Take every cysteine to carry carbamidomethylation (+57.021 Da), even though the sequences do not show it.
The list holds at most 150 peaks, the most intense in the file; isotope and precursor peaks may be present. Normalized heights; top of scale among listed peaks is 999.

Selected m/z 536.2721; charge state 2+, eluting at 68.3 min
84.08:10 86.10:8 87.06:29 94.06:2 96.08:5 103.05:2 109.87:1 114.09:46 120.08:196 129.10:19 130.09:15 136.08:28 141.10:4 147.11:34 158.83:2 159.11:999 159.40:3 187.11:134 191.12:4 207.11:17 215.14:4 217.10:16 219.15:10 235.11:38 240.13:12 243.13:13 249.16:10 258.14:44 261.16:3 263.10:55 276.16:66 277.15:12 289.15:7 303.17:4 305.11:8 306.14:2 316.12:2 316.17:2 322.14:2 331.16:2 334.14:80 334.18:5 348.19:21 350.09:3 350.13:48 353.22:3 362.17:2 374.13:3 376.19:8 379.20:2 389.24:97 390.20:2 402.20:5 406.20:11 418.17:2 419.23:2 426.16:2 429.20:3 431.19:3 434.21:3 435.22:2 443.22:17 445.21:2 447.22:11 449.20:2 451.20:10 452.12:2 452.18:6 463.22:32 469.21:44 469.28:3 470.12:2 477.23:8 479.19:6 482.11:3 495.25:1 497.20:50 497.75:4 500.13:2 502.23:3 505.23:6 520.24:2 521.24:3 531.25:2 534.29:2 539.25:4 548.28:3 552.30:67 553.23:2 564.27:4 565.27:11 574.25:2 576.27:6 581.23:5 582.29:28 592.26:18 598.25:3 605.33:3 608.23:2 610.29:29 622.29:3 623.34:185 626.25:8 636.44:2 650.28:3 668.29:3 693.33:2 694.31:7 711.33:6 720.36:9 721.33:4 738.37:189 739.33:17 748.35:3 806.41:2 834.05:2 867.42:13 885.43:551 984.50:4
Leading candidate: SVFDAYLEK - confident, 99%
PTMs: none
Formula: C50H74N10O16
Share of listed intensity explained: 87%
Bonds covered: 8 of 8
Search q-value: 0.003
Species: Pisum sativum
Peak identities: 159.11 a2; 885.43 y7; 120.08 immonium F; 738.37 y6; 623.34 y5; 187.11 b2; 389.24 y3; 334.14 internal FDA; 552.30 y4; 276.16 y2; 263.10 internal FD; 497.20 internal FDAY; 350.13 internal DAY; 258.14 y2-18; 235.11 internal AY; 147.11 y1; 463.22 internal DAYL; 136.08 immonium Y; 348.19 internal AYL; 129.10 y1-18; 443.22 y7^2; 207.11 internal AY-28; 130.09 y1-17; 243.13 internal LE; 867.42 y7-18; 277.15 internal YL; 406.20 internal YLE; 84.08 immonium K-17; 249.16 internal YL-28; 720.36 y6-18; 477.23 internal AYLE; 86.10 immonium L/I; 334.18 b3; 303.17 y5-18^2; 215.14 internal LE-28; 984.50 y8; 434.21 y7-18^2; 605.33 y5-18; 502.23 b5-18; 431.19 b4-18; 449.20 b4; 362.17 internal VFD; 316.17 b3-18; 534.29 y4-18; 520.24 b5

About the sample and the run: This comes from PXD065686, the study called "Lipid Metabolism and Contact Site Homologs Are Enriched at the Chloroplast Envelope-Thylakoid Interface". This one is from Lathyrus oleraceus. Conditions of this sample: material: chloroplast membrane fraction; extract: sucrose gradient membrane fraction, in-gel tryptic digest. Enzyme used for proteolysis: trypsin. The data come from Orbitrap Eclipse.